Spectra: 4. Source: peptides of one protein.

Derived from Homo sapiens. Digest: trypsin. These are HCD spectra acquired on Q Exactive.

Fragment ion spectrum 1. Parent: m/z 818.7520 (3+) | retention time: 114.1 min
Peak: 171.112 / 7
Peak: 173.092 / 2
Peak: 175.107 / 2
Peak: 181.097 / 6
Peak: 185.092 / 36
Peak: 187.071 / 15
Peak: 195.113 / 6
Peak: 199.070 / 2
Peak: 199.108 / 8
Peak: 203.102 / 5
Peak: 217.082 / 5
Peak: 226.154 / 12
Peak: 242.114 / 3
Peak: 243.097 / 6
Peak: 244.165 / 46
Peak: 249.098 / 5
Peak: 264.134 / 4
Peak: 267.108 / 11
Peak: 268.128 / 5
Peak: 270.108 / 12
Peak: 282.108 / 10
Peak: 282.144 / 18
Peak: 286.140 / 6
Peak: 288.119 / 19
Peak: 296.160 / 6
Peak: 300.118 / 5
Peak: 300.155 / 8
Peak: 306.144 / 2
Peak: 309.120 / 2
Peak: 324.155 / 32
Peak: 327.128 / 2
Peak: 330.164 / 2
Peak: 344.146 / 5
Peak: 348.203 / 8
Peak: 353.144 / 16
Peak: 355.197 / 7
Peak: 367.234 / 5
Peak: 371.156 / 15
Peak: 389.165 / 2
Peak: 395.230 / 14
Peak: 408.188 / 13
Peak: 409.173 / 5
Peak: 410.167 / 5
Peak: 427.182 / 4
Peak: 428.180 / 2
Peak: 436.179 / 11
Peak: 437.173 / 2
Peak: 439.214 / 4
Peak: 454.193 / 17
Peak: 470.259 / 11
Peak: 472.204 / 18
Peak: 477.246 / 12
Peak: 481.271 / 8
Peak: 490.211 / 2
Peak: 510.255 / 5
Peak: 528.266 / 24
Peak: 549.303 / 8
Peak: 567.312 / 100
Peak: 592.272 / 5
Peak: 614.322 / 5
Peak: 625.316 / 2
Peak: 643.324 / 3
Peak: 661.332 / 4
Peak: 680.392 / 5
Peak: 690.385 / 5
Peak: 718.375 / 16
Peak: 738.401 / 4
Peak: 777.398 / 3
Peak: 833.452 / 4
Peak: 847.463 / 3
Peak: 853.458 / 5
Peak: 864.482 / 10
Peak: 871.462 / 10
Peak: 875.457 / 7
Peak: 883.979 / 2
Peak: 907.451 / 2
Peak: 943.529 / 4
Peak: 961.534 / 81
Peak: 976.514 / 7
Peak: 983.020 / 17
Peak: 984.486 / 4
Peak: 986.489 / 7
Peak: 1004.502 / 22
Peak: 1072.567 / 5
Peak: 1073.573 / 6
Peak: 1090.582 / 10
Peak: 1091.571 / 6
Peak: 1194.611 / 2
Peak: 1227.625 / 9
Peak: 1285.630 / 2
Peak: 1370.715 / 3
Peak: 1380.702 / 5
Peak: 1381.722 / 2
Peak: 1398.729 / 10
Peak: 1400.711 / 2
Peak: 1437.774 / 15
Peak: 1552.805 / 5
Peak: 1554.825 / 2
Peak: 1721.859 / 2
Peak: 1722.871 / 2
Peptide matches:
1. ADTTTPTTIDPIHEPPSLPPEPK (99%)
Labelled peaks: {"internal-TP-CO": 171.112, "internal-TT-CO": 175.107, "internal-TP-H2O": 181.097, "internal-PS": 185.092, "b2": 187.071, "internal-PP": 195.113, "internal-DT-H2O": 199.070, "internal-TP": 199.108, "internal-TT": 203.102, "internal-DT": 217.082, "y2-H2O": 226.154, "y2": 244.165, "internal-HE-H2O": 249.098, "internal-PPS-H2O": 264.134, "internal-HE": 267.108, "b3-H2O": 270.108, "internal-PPS": 282.144, "b3": 288.119, "internal-TTP": 300.155, "internal-EPP-H2O": 306.144, "internal-EPP": 324.155, "internal-TID": 330.164, "internal-PIH": 348.203, "y3-H2O": 355.197, "b4-H2O": 371.156, "b4": 389.165, "internal-PPSL": 395.230, "y4": 470.259, "b5-H2O": 472.204, "internal-PIHE": 477.246, "y9++": 481.271, "b5": 490.211, "internal-PTTID": 528.266, "y5-H2O": 549.303, "y5": 567.312, "y11++": 614.322, "internal-PTTIDP": 625.316, "y6": 680.392, "y15++": 833.452, "y8-NH3": 847.463, "y8": 864.482, "y16-NH3++": 875.457, "y16++": 883.979, "y9-H2O": 943.529, "y9": 961.534, "y18++": 983.020, "y10-H2O": 1072.567, "y10-H2O iso1": 1073.573, "y10": 1090.582, "precursor++": 1227.625, "y13": 1437.774, "y14": 1552.805}

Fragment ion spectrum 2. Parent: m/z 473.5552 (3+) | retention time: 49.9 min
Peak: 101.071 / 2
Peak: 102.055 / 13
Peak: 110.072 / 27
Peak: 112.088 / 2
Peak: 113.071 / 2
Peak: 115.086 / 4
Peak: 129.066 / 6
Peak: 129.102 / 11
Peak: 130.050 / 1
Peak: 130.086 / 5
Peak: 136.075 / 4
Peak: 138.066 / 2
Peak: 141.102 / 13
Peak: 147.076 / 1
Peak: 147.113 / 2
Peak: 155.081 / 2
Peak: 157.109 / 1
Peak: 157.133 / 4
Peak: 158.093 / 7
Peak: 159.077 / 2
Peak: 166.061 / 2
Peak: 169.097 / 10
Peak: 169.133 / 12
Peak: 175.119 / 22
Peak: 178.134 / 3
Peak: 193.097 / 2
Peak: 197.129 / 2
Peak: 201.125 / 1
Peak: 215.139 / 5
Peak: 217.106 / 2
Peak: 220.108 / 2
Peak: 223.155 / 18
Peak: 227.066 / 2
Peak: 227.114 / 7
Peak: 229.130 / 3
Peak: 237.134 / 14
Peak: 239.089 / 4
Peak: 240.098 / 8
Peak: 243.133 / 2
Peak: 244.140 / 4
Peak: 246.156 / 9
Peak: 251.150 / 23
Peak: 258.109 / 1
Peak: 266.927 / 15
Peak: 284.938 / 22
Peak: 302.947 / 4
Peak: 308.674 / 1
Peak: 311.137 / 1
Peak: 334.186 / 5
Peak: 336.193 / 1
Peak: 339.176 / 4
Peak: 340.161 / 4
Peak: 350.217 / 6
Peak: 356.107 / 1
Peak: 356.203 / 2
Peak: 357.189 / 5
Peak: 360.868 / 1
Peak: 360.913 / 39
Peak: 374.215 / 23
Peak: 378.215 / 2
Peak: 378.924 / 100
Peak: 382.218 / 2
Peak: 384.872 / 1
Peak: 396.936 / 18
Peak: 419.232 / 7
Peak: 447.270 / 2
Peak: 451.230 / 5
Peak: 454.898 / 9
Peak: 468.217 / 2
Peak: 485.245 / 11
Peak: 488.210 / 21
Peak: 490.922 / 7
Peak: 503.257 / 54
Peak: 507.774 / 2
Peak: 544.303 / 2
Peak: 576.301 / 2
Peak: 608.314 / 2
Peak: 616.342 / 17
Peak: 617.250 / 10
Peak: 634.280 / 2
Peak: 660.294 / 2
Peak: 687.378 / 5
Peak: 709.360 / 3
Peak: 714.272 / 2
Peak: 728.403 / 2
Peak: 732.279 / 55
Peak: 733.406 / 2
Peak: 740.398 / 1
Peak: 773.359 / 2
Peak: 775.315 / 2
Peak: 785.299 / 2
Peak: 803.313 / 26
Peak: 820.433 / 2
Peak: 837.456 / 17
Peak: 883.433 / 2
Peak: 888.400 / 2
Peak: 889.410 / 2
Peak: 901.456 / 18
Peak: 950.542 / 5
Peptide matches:
1. SREDEDALEQAR (99%)
Labelled peaks: {"Q immonium": 101.071, "E immonium": 102.055, "R-NH3 immonium": 112.088, "y1-H2O": 157.109, "y1-NH3": 158.093, "y1": 175.119, "b2-NH3": 227.114, "y2-NH3": 229.130, "b2": 244.140, "y2": 246.156, "y5++": 308.674, "y3-H2O": 356.203, "y3-NH3": 357.189, "y3": 374.215, "y4-H2O": 485.245, "b4": 488.210, "y4": 503.257, "y5": 616.342, "b5": 617.250, "y6": 687.378, "b6-H2O": 714.272, "b6": 732.279, "b7-H2O": 785.299, "b7": 803.313}

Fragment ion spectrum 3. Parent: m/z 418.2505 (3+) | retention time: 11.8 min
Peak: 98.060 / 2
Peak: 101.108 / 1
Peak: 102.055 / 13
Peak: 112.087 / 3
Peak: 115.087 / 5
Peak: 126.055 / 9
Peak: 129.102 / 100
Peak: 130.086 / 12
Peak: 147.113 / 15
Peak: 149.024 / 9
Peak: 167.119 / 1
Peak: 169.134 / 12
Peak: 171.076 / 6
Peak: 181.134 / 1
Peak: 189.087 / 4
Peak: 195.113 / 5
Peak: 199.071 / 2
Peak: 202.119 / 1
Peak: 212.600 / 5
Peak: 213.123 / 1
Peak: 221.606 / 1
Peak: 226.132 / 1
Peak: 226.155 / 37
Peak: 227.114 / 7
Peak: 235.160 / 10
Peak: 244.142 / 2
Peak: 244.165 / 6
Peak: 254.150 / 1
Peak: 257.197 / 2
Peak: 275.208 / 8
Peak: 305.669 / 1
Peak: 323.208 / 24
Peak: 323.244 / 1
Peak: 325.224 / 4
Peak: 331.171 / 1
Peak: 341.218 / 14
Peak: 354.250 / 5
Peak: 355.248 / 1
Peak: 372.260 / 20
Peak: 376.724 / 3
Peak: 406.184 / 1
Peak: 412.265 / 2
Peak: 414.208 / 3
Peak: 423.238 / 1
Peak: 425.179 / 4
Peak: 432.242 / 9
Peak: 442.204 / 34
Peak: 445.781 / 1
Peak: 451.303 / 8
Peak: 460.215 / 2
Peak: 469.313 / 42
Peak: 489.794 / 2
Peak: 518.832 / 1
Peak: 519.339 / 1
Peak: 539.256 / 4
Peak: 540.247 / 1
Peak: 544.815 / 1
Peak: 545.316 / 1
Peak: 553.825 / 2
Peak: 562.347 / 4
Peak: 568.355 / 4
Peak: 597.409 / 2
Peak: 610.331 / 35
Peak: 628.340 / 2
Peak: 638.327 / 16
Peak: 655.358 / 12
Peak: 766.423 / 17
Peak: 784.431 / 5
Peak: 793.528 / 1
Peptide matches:
1. ESSRPVKPPKK (99%)
Labelled peaks: {"K immonium": 101.108, "a1": 102.055, "R-NH3 immonium": 112.087, "y1-H2O": 129.102, "y1-NH3": 130.086, "y1": 147.113, "a2": 189.087, "b2-H2O": 199.071, "b4-H2O++": 221.606, "y4++": 235.160, "y2-H2O": 257.197, "y2": 275.208, "internal-KPP": 323.208, "internal-PVK": 325.224, "internal-SSR": 331.171, "y3-H2O": 354.250, "y3": 372.260, "b8-H2O++": 432.242, "b4-H2O": 442.204, "y4-H2O": 451.303, "b4": 460.215, "y4": 469.313, "y9++": 518.832, "b5-H2O": 539.256, "b10-H2O++": 544.815, "b10-H2O++ iso1": 545.316, "b10++": 553.825, "y10++": 562.347, "y5": 597.409, "b6-H2O": 638.327, "b7-H2O": 766.423, "b7": 784.431, "y7": 793.528}

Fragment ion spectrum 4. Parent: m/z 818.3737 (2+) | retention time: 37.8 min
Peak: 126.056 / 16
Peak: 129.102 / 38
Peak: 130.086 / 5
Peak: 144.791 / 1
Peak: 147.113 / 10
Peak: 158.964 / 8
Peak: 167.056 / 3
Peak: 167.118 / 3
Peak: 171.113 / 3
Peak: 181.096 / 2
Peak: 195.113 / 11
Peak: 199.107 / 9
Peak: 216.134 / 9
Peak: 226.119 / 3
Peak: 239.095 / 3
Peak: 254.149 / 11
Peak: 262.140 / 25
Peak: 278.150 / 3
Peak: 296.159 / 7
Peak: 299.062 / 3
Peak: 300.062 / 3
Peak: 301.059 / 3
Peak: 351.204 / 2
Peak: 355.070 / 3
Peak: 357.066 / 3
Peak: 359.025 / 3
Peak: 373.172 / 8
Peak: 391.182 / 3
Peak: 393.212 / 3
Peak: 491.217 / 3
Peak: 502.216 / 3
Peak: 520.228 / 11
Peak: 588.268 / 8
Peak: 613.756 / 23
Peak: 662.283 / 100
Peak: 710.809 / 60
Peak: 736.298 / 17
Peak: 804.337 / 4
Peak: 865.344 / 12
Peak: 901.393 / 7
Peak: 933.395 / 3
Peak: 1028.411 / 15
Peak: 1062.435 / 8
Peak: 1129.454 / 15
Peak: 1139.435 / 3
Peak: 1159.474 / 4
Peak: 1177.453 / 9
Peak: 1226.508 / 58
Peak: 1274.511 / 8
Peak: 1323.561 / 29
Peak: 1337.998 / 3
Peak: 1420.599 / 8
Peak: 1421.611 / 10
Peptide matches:
1. SKPPPTYESEEEDK (99%)
Labelled peaks: {"y1-H2O": 129.102, "y1-NH3": 130.086, "y1": 147.113, "internal-PP-CO": 167.118, "internal-PP": 195.113, "b2-NH3": 199.107, "b2": 216.134, "y2": 262.140, "b3-NH3": 296.159, "y3-H2O": 373.172, "y3": 391.182, "b4-NH3": 393.212, "internal-PTYE": 491.217, "y4-H2O": 502.216, "y4": 520.228, "internal-PPTYE": 588.268, "y10++": 613.756, "y11++": 662.283, "y12++": 710.809, "y6": 736.298, "y7": 865.344, "y8": 1028.411, "y9": 1129.454, "y10": 1226.508, "y11": 1323.561, "y12": 1420.599, "y12 iso1": 1421.611}

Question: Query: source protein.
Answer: Bromodomain-containing protein 4 (BRD4, O60885).

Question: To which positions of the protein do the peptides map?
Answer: ADTTTPTTIDPIHEPPSLPPEPK (292-314), ESSRPVKPPKK (323-333), SKPPPTYESEEEDK (593-606), SREDEDALEQAR (1262-1273).

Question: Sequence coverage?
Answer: Covered residues: 60/1362 (4%).